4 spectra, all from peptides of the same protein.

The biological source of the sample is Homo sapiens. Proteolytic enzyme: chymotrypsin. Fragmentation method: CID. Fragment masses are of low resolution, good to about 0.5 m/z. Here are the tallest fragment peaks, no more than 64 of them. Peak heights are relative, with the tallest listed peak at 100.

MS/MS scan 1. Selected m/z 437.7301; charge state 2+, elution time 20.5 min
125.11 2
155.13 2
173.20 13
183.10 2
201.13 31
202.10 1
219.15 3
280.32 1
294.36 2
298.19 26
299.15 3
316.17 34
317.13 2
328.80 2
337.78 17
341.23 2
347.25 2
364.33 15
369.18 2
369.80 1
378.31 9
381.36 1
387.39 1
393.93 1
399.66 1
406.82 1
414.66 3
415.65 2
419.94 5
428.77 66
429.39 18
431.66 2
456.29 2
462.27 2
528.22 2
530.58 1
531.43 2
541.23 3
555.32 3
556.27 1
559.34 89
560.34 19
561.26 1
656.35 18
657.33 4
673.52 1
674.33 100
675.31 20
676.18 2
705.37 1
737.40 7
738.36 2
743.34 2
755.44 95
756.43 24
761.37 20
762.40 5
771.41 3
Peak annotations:
ion	m/z
y6	674.33
b7	755.44
y5	559.34
precursor-H2O 2+	428.77
b3	316.17
b2	201.13
b3-H2O	298.19
b7 M+1	756.43
y7	761.37
y6 M+1	675.31
y5 M+1	560.34
b6	656.35
y6 2+	337.78
a2	173.20
b7 2+	378.31
b7-H2O	737.40
y7 M+1	762.40
y2	219.15
y5-H2O	541.23
y7-H2O	743.34
y4	462.27
Best candidate: LSDPDKVT (firm)

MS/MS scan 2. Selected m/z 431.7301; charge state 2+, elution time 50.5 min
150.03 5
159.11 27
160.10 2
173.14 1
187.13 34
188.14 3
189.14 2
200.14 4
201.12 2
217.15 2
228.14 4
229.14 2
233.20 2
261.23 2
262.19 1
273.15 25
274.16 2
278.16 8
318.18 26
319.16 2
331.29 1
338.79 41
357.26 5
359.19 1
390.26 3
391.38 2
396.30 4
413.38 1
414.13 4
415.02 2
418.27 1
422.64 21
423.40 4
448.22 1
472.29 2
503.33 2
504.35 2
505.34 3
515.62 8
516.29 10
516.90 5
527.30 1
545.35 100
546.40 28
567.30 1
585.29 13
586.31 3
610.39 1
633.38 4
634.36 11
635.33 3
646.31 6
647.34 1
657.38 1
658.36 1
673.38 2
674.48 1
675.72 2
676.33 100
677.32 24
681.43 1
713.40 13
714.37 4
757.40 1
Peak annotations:
ion	m/z
y5	545.35
y6	676.33
y6 2+	338.79
b2	187.13
y5 M+1	546.40
a2	159.11
b3	318.18
y5 2+	273.15
y6 M+1	677.32
precursor-H2O 2+	422.64
b7	713.40
b6	585.29
y2	278.16
y1	150.03
b7 M+1	714.37
b6 M+1	586.31
b5	472.29
Best candidate: SVMPGLKM (firm)

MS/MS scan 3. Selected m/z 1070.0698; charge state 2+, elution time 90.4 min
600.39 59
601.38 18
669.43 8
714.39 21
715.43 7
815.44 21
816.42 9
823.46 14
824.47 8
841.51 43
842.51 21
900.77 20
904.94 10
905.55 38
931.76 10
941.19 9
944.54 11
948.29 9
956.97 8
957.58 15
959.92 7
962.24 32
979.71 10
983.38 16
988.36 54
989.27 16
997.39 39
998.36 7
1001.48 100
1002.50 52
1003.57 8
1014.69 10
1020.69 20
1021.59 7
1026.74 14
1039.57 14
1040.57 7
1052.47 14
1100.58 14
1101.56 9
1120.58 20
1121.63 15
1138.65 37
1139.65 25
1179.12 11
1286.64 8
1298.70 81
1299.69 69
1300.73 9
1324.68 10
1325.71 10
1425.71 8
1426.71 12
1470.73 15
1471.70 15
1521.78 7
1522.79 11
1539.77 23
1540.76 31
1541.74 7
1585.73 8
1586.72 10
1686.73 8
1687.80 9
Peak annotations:
ion	m/z
y9	1001.48
y12	1298.70
y12 M+1	1299.69
y5	600.39
y9 M+1	1002.50
b8	841.51
b19 2+	997.39
b11	1138.65
b11 M+1	1139.65
b15	1539.77
b8 M+1	842.51
y7	815.44
y6	714.39
b11-H2O	1120.58
y5 M+1	601.38
b11-H2O M+1	1121.63
y14	1470.73
y14 M+1	1471.70
y10	1100.58
b10	1039.57
b8-H2O	823.46
b15-NH3	1522.79
y8	944.54
b13	1324.68
b13 M+1	1325.71
y7 M+1	816.42
y16 M+1	1687.80
y10 M+1	1101.56
b14	1425.71
y18 2+	956.97
y16	1686.73
y15	1585.73
b6	669.43
b15-H2O	1521.78
y6 M+1	715.43
b10 M+1	1040.57
Best candidate: IILLTDGDPTVGETNPRSIQ (firm)

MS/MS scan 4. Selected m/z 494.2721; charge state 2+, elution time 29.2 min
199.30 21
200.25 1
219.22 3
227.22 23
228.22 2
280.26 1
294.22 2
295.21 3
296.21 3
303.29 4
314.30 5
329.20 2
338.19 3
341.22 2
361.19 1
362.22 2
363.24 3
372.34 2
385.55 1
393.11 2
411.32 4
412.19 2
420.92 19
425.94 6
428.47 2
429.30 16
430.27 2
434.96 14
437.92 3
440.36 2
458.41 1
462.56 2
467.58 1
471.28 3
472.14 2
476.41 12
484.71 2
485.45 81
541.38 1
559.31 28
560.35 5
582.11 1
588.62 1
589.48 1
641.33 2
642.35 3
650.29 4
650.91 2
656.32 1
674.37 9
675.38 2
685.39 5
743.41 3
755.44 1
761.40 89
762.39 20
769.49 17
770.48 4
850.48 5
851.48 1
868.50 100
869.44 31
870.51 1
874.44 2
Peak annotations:
ion	m/z
b8	868.50
y7	761.40
precursor-H2O 2+	485.45
b8 M+1	869.44
y5	559.31
b2	227.22
a2	199.30
y7 M+1	762.39
b7	769.49
b4	429.30
b8 2+	434.96
y6	674.37
y5 M+1	560.35
b3	314.30
b8-H2O	850.48
b7 M+1	770.48
b4-H2O	411.32
b3-H2O	296.21
y2	219.22
y7-H2O	743.41
y8 2+	437.92
y8	874.44
y6 M+1	675.38
b4 M+1	430.27
Best candidate: LLSDPDKVT (firm)

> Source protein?
Inter-alpha-trypsin inhibitor heavy chain H4 (ITIH4, Q14624).

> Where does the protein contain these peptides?
IILLTDGDPTVGETNPRSIQ (380-399), SVMPGLKM (820-827), LLSDPDKVT (836-844), LSDPDKVT (837-844).

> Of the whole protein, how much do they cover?
37 of 930 residues; coverage 4%.